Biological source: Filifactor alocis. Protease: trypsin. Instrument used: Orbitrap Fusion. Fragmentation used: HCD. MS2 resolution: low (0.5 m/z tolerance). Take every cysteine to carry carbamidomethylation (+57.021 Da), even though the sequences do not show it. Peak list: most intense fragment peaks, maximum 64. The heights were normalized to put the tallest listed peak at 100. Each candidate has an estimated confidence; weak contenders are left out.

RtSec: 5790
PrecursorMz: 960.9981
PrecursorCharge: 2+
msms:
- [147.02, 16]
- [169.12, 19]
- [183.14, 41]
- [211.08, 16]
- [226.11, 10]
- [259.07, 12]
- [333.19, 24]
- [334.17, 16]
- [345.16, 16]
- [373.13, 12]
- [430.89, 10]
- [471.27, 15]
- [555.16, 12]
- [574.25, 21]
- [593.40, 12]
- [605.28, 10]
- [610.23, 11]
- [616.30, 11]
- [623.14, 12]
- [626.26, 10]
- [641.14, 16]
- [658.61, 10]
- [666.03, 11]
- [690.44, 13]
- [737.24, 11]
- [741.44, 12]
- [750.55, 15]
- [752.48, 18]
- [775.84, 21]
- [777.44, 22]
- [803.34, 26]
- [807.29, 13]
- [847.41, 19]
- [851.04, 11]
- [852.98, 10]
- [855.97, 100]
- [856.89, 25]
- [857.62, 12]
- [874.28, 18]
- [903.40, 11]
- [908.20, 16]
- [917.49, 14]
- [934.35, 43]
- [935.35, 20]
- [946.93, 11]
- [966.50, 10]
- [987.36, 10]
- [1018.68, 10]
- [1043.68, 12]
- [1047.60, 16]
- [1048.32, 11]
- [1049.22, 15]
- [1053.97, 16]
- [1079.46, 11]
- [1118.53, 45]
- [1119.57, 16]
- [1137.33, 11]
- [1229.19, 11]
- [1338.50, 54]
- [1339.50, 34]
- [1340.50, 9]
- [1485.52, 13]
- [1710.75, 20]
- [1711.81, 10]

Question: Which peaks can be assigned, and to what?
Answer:
147.02	y1
333.19	y3
574.25	y5
934.35	y8
1047.60	y9
1118.53	y10
1338.50	y12
1485.52	y13
807.29	y15^2
1710.75	y16
855.97	y16^2
211.08	b2
874.28	b9
987.36	b10
183.14	a2
555.16	a6
803.34	b8 or y7
935.35	y8 13C
1119.57	y10 13C
1339.50	y12 13C
1711.81	y16 13C

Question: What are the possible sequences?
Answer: PLPAGFGYAIMNDIQSVK
Probability correct: 0.99

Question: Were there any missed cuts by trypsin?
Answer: Count: 0.

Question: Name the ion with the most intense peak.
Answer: Peak m/z 855.97 -> y16^2: the last 16 residues (PAGFGYAIMNDIQSVK), charge 2+.